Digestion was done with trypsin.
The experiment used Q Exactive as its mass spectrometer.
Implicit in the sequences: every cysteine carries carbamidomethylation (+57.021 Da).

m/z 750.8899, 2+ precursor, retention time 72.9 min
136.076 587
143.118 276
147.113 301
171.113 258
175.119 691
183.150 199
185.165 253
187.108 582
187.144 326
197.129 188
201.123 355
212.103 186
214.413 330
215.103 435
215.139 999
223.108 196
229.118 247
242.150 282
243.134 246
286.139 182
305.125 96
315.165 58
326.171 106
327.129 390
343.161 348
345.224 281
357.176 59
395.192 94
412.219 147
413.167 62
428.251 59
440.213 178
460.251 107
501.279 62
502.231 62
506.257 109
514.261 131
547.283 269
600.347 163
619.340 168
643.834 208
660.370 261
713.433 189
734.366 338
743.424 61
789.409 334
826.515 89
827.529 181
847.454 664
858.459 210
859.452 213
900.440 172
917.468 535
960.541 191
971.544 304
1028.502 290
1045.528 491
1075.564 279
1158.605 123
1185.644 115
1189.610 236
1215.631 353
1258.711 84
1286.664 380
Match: DVAGLQQELSDLGR (near certain)
PTMs: none
Precursor error: +4.8 ppm
Bond coverage: 11 of 13
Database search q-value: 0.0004
Stretches of unproven order: D1-V2, L12-G13
Assigned peaks: 175.119 y1; 187.108 a2; 917.468 y8; 1045.528 y9; 215.103 b2; 1286.664 y12; 1215.631 y11; 343.161 b4; 789.409 y7; 1028.502 y9-NH3; 242.150 int(AGL); 345.224 y3; 547.283 y5; 660.370 y6; 643.834 y12++; 286.139 b3; 900.440 y8-NH3; 514.261 y9-H2O++; 1158.605 y10; 460.251 y4; 315.165 a4